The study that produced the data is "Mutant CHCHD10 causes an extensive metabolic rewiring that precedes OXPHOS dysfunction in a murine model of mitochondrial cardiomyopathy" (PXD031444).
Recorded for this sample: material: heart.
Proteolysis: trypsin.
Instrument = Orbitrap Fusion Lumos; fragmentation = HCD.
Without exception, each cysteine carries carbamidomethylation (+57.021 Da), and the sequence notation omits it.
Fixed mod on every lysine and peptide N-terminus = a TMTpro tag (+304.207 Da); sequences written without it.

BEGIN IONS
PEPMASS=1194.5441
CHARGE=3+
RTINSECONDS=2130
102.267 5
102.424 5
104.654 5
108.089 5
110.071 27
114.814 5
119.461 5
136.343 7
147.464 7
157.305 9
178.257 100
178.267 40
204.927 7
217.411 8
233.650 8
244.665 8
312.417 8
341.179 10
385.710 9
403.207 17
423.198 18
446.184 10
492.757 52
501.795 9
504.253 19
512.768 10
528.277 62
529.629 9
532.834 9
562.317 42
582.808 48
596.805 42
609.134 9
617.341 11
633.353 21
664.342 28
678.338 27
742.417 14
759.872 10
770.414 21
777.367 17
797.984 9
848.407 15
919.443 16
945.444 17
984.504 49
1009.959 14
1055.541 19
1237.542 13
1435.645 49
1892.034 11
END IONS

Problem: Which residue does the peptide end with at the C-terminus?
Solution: Arginine, i.e. R.

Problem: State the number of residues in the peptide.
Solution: 30 amino acid residues.

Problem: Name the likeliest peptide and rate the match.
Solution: AADAHVDAHYYEQNEQPTGTCAACITGGNR [very strong]

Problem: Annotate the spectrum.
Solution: b8^2+ 528.28 | b7^2+ 492.76 | y14 1435.65 | b7 984.50 | b3 562.32 | b9^2+ 596.81 | b10^2+ 678.34 | Imm-H 110.07 | b5 770.41 | b4 633.35 | y5 504.25 | b8 1055.54 | DAHV internal 423.20 | y7 777.37 | b14^2+ 945.44 | y4 403.21 | y9 919.44 | y8 848.41 | b15^2+ 1009.96 | a5 742.42 | y12 1237.54 | y6 617.34 | b11^2+ 759.87 | b5^2+ 385.71

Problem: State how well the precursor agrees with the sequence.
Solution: The expected m/z is 1194.5413, making the error +2.4 ppm.